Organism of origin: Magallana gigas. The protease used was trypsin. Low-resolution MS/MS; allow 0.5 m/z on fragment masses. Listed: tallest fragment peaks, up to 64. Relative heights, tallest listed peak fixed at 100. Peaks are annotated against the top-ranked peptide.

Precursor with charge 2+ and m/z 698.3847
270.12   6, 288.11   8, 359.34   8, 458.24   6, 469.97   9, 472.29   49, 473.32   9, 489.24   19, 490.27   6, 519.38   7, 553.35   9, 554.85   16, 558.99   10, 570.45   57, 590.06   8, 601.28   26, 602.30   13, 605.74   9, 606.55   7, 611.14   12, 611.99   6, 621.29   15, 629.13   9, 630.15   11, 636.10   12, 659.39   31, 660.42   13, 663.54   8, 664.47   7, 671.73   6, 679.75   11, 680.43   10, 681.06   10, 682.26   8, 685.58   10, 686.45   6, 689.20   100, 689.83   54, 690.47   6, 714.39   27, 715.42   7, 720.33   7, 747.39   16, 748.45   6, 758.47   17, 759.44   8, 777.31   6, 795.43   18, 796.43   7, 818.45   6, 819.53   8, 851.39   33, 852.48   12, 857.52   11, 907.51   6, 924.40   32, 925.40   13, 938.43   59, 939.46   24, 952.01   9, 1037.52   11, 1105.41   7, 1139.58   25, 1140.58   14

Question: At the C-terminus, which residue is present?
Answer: R, that is, arginine.

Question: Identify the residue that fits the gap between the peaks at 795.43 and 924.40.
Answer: Here the gap is 128.97, a match for glutamate (E) with its residue mass of 129.04.

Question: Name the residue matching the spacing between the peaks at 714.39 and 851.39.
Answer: The difference is 137.00, which corresponds to histidine (H), residue mass 137.06.

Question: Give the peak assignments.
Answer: 472.29 [y4+] | 601.28 [y5+ +E] | 714.39 [y6+ +L] | 851.39 [y7+ +H] | 938.43 [y8+ +S] | 469.97 [y8++] | 1037.52 [y9+ +V] | 519.38 [y9++] | 458.24 [b5+] | 795.43 [b8+ +SHL] | 924.40 [b9+ +E] | 777.31 [b8-H2O+] | 554.85 [y10++ or b11++] | 689.20 [precursor-H2O++] | 473.32 [y4+ iso1] | 602.30 [y5+ iso1] | 715.42 [y6+ iso1] | 796.43 [b8+ iso1] | 852.48 [y7+ iso1] | 925.40 [b9+ iso1] | 939.46 [y8+ iso1]

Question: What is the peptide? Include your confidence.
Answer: SSLAVSHLEPSIR
Probability correct: 0.99

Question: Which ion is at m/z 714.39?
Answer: What appears at m/z 714.39 is y6+, namely the last 6 residues (LEPSIR), charge 1+.

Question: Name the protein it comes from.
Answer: Sidoreflexin (A0A8W8IXI8), residues 312 to 324; the same sequence is also encoded elsewhere (other genes: 2).

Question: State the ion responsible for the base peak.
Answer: Ion precursor-H2O++ is the peak at m/z 689.20: the whole peptide after loss of water.